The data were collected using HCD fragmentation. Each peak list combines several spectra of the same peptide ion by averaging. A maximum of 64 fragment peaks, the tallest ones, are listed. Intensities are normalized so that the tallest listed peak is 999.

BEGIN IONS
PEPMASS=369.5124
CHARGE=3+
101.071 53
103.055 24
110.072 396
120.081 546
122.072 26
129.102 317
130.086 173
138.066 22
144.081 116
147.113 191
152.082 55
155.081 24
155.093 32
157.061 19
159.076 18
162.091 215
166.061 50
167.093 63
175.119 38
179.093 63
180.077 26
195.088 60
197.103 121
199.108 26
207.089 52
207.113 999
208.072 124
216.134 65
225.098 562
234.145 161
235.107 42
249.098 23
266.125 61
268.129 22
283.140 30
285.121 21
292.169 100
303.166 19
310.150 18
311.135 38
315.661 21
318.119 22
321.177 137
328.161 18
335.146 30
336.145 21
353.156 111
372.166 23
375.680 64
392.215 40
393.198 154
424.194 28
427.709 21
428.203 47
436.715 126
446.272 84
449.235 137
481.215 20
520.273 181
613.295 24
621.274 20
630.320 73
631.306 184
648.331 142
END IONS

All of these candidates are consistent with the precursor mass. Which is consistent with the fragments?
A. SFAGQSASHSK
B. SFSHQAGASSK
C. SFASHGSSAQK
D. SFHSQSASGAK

Chosen: B (SFSHQAGASSK). Matches (b and y ions) = 4 for A, 10 for B, 4 for C and 6 for D.

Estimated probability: 99%
Identified fragments:
101.07,immonium Q
110.07,immonium H
120.08,immonium F
129.10,y1-H2O
130.09,y1-NH3
147.11,y1
159.08,internal AS
197.10,internal SH-CO
207.09,internal SH-H2O
207.11,a2
216.13,y2-H2O
225.10,internal SH
234.15,y2
235.11,b2
266.13,internal HQ
303.17,y3-H2O
315.66,y7-H2O^2+
321.18,y3
328.16,internal QAGA
335.15,internal SHQ-H2O
353.16,internal SHQ
372.17,internal FSH
392.22,y4
393.20,y8^2+
424.19,internal SHQA
427.71,y9-H2O^2+
436.72,y9^2+
449.24,y5
520.27,y6
630.32,y7-H2O
631.31,y7-NH3
648.33,y7